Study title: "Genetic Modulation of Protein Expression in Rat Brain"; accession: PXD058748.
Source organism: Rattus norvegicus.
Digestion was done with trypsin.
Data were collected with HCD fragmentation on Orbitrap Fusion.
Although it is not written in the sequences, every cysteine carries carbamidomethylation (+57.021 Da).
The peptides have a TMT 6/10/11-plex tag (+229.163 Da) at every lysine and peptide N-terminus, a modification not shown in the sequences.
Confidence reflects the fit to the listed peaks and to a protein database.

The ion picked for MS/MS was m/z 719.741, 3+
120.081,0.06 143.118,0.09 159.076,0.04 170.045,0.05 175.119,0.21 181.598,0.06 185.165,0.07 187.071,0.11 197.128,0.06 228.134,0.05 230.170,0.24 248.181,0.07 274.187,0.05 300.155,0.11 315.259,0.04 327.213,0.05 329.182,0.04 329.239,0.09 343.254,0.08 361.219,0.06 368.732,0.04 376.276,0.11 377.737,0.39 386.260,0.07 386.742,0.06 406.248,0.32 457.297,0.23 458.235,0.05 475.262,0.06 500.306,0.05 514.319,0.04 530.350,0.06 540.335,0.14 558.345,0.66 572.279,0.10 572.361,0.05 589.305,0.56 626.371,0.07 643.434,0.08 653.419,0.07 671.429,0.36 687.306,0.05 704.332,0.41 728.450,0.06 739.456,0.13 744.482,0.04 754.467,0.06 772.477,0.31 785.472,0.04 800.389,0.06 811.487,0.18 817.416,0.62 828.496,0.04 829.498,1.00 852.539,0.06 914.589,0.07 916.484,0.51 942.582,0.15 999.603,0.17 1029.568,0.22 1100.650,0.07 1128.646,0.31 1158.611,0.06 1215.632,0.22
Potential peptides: {"VGATLTGIGELVLDNNSVR": 0.99}
Calculated mass: 2156.2004 Da
Share of listed intensity explained: 79%
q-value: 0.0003
Source protein: Mitochondrial ubiquitin ligase activator of NFKB 1 (Mul1, A6ITH8)
Protein's organism: Rattus norvegicus
Precursor neutral mass: 2156.201 Da
Order not shown by the fragments: none
Ions assigned:
y1	175.119
y2	274.187
y3	361.219
y4	475.262
y5	589.305
y6	704.332
y7	817.416
y8	916.484
y9	1029.568
y10	1158.611
y11	1215.632
b1	329.239
b2	386.260
b3	457.297
b4	558.345
b5	671.429
b6	772.477
b7	829.498
b8	942.582
b9	999.603
b10	1128.646
y4-NH3	458.235
y5-NH3	572.279
y6-NH3	687.306
y7-NH3	800.389
b4-H2O	540.335
b5-H2O	653.419
b6-H2O	754.467
b7-H2O	811.487
a4	530.350
a5	643.434
a6	744.482
a8	914.589
a10	1100.650
internal TG	159.076
internal GE	187.071
internal GIG	228.134
internal IGE	300.155
internal TGIG	329.182
cleaved tag	230.170